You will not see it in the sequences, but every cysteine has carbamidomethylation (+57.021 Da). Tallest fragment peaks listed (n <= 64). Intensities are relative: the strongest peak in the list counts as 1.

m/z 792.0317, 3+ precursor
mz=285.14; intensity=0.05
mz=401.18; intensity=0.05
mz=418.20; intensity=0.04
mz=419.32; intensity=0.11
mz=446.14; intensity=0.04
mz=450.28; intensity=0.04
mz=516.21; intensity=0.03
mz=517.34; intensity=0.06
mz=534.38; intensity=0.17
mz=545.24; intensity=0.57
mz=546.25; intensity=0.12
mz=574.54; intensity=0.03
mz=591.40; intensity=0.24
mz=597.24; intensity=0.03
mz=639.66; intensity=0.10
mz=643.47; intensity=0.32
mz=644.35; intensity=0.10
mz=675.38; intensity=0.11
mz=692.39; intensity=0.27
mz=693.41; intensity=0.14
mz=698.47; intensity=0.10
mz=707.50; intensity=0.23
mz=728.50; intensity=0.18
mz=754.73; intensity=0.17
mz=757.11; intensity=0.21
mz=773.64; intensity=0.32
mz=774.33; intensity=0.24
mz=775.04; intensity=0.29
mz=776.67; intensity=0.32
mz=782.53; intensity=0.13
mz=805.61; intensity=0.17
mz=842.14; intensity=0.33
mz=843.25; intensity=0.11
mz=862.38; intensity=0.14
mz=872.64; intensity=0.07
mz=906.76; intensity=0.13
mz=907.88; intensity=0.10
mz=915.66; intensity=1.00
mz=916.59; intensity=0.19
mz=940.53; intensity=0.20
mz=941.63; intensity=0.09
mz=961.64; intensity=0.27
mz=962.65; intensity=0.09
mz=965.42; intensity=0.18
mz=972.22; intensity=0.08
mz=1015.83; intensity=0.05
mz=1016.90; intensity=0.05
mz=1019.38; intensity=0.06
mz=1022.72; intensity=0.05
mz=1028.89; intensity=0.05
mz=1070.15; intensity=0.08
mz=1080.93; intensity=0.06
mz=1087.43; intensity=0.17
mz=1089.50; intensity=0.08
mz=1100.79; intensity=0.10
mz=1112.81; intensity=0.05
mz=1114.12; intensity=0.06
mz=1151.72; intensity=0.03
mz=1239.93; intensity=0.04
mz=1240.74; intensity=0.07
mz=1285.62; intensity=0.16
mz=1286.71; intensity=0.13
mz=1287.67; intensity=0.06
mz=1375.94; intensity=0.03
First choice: (-17.03)-QYGNVFIGVQPTFGYEGDPM(+15.99)R
Reliability: 0.99
Also possible: none
Chemical formula: C108H152N26O33S
Calculated mass: 2373.0736 Da
Intensity explained: 65%
Cleavages seen: 13 of 20
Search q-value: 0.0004
Precursor neutral mass: 2373.073 Da
Order taken from the database: Q1-N4, P11-T12, G14-E16, P19-M20
Peak labels: 419.32 -> y3 | 446.14 -> b4 | 534.38 -> y4 | 545.24 -> b10++ or b5 | 591.40 -> y5 | 643.47 -> y11++ | 675.38 -> b6-NH3 | 692.39 -> b6 | 693.41 -> b6 isotope | 698.47 -> y12-H2O++ | 707.50 -> y12++ | 757.11 -> y13++ | 776.67 -> y14-H2O++ | 805.61 -> b7 | 842.14 -> y15++ | 862.38 -> b8 | 906.76 -> y16-H2O++ | 915.66 -> y16++ | 940.53 -> y8 | 941.63 -> y8 isotope | 961.64 -> b9 | 962.65 -> b9 isotope | 965.42 -> y17++ | 1087.43 -> y9 | 1089.50 -> b10 | 1100.79 -> b20++ | 1285.62 -> y11 | 1286.71 -> y11 isotope

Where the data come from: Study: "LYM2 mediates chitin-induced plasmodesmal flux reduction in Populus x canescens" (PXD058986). The sample material stems from Populus tremula x Populus alba. The sample: strain: INRA 717-1B4; material: leaf; extract: chitin bead affinity pull-down, SDS-PAGE gel slice in-gel tryptic digest. The peptides result from digestion with trypsin. Data were collected on LTQ Orbitrap Velos. Fragment masses are of low resolution, good to about 0.5 m/z.